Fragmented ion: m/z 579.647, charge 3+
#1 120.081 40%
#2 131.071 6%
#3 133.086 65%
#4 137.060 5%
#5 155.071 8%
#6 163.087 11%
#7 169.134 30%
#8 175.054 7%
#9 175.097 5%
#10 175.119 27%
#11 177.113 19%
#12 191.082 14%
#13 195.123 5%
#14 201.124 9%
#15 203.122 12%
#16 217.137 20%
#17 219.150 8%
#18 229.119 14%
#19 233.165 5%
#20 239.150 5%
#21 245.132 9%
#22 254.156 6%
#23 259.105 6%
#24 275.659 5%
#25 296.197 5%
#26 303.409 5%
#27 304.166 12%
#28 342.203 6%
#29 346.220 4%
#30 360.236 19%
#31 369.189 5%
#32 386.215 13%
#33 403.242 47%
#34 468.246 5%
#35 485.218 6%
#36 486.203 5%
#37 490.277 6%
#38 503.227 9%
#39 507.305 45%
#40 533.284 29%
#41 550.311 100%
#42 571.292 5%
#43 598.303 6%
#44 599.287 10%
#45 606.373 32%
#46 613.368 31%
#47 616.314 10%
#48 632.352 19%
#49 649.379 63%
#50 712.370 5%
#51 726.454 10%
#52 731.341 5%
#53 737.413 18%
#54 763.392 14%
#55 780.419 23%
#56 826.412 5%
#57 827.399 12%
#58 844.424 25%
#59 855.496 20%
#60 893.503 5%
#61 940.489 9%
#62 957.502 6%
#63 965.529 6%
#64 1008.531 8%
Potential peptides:
1. LMGNSLLDLMVFGK[+43.0058]R: 90%
Modifications: carbamylation on K14
Elemental formula: C76H129N21O21S2
Calculated monoisotopic mass: 1735.9113 Da
Bond coverage: 11 of 14
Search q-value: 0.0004
From protein: Succinate dehydrogenase/fumarate reductase, flavoprotein subunit or L-aspartate oxidase (sdhA or nadB, A0A0S4KN65)
Organism: Candidatus Nitrospira
Measured neutral mass: 1735.919 Da
Annotation:
#1 120.081 40% "Imm-F"
#2 131.071 6% "?"
#3 133.086 65% "?"
#4 137.060 5% "?"
#5 155.071 8% "?"
#6 163.087 11% "?"
#7 169.134 30% "?"
#8 175.054 7% "?"
#9 175.097 5% "?"
#10 175.119 27% "y1"
#11 177.113 19% "?"
#12 191.082 14% "?"
#13 195.123 5% "?"
#14 201.124 9% "internal SL"
#15 203.122 12% "?"
#16 217.137 20% "a2"
#17 219.150 8% "?"
#18 229.119 14% "internal LD"
#19 233.165 5% "?"
#20 239.150 5% "?"
#21 245.132 9% "b2"
#22 254.156 6% "?"
#23 259.105 6% "internal GNS"
#24 275.659 5% "y4^2"
#25 296.197 5% "?"
#26 303.409 5% "?"
#27 304.166 12% "internal VFG"
#28 342.203 6% "internal LLD"
#29 346.220 4% "y2"
#30 360.236 19% "?"
#31 369.189 5% "?"
#32 386.215 13% "y3-17"
#33 403.242 47% "y3"
#34 468.246 5% "?"
#35 485.218 6% "b5-18"
#36 486.203 5% "b5-17"
#37 490.277 6% "?"
#38 503.227 9% "b5"
#39 507.305 45% "?"
#40 533.284 29% "y4-17"
#41 550.311 100% "y4"
#42 571.292 5% "?"
#43 598.303 6% "b6-18"
#44 599.287 10% "b6-17"
#45 606.373 32% "?"
#46 613.368 31% "?"
#47 616.314 10% "b6"
#48 632.352 19% "y5-17"
#49 649.379 63% "y5"
#50 712.370 5% "b7-17"
#51 726.454 10% "?"
#52 731.341 5% "?"
#53 737.413 18% "?"
#54 763.392 14% "y6-17"
#55 780.419 23% "y6"
#56 826.412 5% "b8-18"
#57 827.399 12% "b8-17"
#58 844.424 25% "b8"
#59 855.496 20% "?"
#60 893.503 5% "y7"
#61 940.489 9% "b9-17"
#62 957.502 6% "b9"
#63 965.529 6% "?"
#64 1008.531 8% "y8"

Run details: The sample material stems from Candidatus Nitrospira inopinata. Proteins were cut into peptides with trypsin. The spectra come from Q Exactive HF, and fragmentation was by HCD.